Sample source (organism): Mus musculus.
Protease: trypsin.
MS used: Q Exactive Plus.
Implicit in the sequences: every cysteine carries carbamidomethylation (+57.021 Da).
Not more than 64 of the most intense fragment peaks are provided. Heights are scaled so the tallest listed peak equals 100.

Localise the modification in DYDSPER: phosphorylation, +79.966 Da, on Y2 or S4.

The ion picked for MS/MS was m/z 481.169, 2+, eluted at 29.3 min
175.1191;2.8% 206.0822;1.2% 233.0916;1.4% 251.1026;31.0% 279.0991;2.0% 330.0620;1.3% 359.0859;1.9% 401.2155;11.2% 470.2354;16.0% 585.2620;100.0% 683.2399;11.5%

Modification at S4 explains b2 at 279.0991 and y5 at 683.2399; modification at Y2 does not. It sits on S4: DYDS(+79.97)PER.

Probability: 0.99
Fragment matches:
y1: 175.1191
a2: 251.1026
b2: 279.0991
y3: 401.2155
y4-98: 470.2354
y5-98: 585.2620
y5: 683.2399